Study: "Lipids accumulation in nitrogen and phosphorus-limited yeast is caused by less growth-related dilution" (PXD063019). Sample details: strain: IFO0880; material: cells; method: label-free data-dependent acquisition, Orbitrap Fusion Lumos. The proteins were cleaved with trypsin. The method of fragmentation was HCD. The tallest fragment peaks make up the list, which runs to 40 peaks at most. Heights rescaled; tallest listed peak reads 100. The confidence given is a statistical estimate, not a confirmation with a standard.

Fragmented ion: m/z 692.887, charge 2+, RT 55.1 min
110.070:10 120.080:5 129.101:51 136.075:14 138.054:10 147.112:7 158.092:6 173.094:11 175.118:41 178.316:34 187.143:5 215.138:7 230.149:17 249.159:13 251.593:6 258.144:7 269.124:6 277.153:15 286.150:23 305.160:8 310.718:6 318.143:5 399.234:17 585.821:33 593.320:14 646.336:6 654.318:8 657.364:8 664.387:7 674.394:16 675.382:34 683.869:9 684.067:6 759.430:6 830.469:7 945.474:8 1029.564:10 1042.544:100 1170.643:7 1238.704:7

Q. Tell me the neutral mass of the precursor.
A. Multiplying (m/z − 1.00728) by 2 gives a neutral mass of 1383.759 Da.

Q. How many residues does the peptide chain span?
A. Residues: 13.

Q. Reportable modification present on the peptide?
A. No modifications to list.

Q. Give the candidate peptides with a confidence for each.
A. ITKPDAIAADIEK [0.99]

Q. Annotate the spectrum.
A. 1042.54 y10; 129.10 y1-H2O; 585.82 y11++; 683.87 prec-H2O++; 305.16 b6-NH3++; 945.47 y9; 258.14 y2-H2O; 1170.64 y11; 215.14 b2; 830.47 y8; 147.11 y1; 646.34 y6; 759.43 y7; 187.14 a2

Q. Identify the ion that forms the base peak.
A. The m/z 1042.544 peak is y10, meaning the last 10 residues (PDAIAADIEK), charge 1+.

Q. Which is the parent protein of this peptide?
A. Trehalase (FGENESH: predicted gene_1.189, A0A0K3C663, Rhodotorula toruloides), residues 772 to 784 (other genes whose proteins hold it: 3).